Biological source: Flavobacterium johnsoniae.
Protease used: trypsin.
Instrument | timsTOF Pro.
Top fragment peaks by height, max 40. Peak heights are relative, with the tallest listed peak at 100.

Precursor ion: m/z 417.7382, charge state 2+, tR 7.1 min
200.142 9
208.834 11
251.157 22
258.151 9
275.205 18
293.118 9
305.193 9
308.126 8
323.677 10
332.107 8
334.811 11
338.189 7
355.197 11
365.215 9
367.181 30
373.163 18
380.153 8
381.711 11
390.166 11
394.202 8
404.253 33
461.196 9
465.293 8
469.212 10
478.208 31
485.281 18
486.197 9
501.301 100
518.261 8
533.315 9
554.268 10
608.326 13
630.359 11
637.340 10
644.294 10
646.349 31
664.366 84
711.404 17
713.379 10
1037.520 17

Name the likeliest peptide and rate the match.
AVYPEKK (prob. 95%)

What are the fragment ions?
275.205 → y2
404.253 → y3
501.301 → y4
251.157 → y4^2
664.366 → y5
646.349 → y5-H2O
323.677 → y5-H2O^2
355.197 → int PEK
390.166 → int YPE
518.261 → int YPEK

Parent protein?
SAM-dependent methyltransferase (BKM63_01380, A0A1J7BZ44), residues 51 to 57 (shared; other genes: 1).

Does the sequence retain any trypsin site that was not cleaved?
Missed cleavages: 1; C-terminal to K6.

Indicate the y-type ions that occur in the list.
y2, y3, y4 and y5.